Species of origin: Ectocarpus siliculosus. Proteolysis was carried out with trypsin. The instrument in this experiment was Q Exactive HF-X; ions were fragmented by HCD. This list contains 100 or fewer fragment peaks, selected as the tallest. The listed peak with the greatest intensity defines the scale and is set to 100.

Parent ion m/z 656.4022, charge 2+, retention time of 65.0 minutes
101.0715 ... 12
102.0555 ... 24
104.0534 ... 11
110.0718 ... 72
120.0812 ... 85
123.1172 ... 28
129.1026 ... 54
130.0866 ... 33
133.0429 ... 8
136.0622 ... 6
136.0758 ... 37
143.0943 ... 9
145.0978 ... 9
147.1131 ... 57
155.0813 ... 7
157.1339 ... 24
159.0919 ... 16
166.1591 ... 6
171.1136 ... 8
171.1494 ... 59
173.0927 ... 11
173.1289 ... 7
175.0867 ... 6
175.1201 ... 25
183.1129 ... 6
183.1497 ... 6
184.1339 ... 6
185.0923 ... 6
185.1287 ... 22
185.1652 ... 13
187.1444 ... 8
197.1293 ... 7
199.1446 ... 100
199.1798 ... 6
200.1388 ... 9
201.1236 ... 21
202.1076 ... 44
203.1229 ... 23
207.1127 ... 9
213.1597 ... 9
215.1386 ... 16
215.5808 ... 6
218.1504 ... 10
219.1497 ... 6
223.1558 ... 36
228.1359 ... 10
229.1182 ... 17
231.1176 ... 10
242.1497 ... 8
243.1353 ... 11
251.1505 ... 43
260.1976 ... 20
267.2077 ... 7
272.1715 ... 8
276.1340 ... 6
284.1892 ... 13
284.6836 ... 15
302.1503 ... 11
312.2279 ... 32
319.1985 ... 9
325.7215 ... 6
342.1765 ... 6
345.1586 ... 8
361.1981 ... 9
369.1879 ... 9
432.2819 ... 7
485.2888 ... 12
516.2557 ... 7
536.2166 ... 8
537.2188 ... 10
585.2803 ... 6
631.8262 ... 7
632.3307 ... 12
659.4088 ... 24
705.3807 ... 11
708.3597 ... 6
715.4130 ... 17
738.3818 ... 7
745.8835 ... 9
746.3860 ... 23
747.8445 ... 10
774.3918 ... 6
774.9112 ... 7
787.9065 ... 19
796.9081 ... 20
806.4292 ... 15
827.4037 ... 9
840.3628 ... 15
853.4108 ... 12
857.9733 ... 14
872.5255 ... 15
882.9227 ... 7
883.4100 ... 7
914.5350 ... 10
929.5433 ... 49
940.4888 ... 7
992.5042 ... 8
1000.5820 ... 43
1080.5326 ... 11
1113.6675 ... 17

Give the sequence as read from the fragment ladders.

A neutral mass of 1310.790 Da follows from the precursor at m/z 656.4022 with charge 2+.

Starting from water plus a proton (19.018), the y series reads from the C-terminus:
y1 147.1131: +128.0953 = K
y2 218.1504: +71.0373 = A
y3 319.1985: +101.0481 = T
y4 432.2819: +113.0834 = L/I
y(n) 659.4088: +227.1269 = a gap that could be A + R, or L/I + N, or Q + V
y(n) 872.5255: +213.1167 = a gap that could be G + R, or N + V
y(n) 929.5433: +57.0178 = G
y(n) 1000.5820: +71.0387 = A
y(n) 1113.6675: +113.0855 = L/I
Going from the last y ion to the whole peptide (MH+): 198.13 = possibly V + V

b series, reading in from the N-terminus, initial value a proton (1.007):
b2 199.1446: +198.1373 = possibly V + V
b3 312.2279: +113.0833 = L/I

From these steps alone: [198.1373]LAG[213.1167][227.1269]LTAK. L = Leu or Ile.

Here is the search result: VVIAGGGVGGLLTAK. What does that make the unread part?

198.1373: VV, 198.137 by calculation
213.1167: GGV, 213.111 by calculation
227.1269: GGL, 227.127 by calculation
The peptide's calculated mass is 1310.792 Da.

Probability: 99%
Fragment matches: b2 199.1446 | a2 171.1494 | y1 147.1131 | y1-H2O 129.1026 | y11 929.5433 | y12 1000.5820 | y1-NH3 130.0866 | b3 312.2279 | y7 659.4088 | y2-NH3 201.1236 | y13 1113.6675 | y10 872.5255 | GGL internal 228.1359 | y2 218.1504 | y3 319.1985 | y2-H2O 200.1388 | IAG internal 242.1497 | y4 432.2819
Likely co-fragmented peptide: MVNLDESFISR/2 at m/z 655.82, with y1 175.1201 | b2 231.1176 | b3 345.1586 | y6 738.3818 | y7 853.4108 | y9 1080.5326